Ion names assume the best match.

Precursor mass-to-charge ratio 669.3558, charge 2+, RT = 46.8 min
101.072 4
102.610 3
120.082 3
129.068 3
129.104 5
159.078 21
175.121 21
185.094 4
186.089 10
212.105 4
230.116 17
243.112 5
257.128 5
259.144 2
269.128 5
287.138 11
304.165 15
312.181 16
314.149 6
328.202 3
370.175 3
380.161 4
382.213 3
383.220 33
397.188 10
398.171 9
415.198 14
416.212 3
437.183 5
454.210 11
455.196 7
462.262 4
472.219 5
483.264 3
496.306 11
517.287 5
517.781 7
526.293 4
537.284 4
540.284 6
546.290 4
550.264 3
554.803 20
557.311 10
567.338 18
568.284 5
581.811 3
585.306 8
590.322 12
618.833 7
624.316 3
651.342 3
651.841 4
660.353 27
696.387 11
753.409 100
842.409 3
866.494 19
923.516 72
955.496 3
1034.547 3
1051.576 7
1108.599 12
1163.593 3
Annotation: {"y1": 175.121, "y2": 312.181, "y3": 383.220, "y4": 496.306, "y5": 567.338, "y6": 696.387, "y7": 753.409, "y8": 866.494, "y9": 923.516, "y9^2": 462.262, "y10": 1051.576, "y10^2": 526.293, "y11": 1108.599, "y11^2": 554.803, "y12^2": 590.322, "y13^2": 618.833, "b2": 159.078, "b3": 230.116, "b4": 287.138, "b5": 415.198, "b6": 472.219, "b7": 585.306, "b10": 842.409, "b11": 955.496, "b13": 1163.593, "y10-NH3": 1034.547, "y10-H2O^2": 517.287, "y10-NH3^2": 517.781, "y11-NH3^2": 546.290, "y12-NH3^2": 581.811, "b3-H2O": 212.105, "b4-H2O": 269.128, "b5-H2O": 397.188, "b5-NH3": 398.171, "b6-H2O": 454.210, "b6-NH3": 455.196, "b7-NH3": 568.284, "b8-H2O": 624.316, "a4": 259.144, "a7": 557.311, "parent-H2O^2": 660.353, "int. GA": 129.068, "int. GQ": 186.089, "int. GQG": 243.112, "int. AGQ": 257.128, "int. GAGQ": 314.149, "imm Q": 101.072}
Proposed sequence: TGAGQGIGEAIAHR (99%)
Formula: C55H92N20O19
Mass error: +9.2 ppm
Intensity explained: 89%
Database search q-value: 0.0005
Measured neutral mass: 1336.697 Da
Cleavage: one end was not made by the enzyme
Order taken from the database: none

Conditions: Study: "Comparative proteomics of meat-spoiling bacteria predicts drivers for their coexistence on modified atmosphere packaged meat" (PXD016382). The sample: material: bacterial cells; medium: meat simulation medium; time: exponential growth phase. Enzymatic digestion was performed using trypsin. Precursors were fragmented using HCD; instrument: Q Exactive HF-X.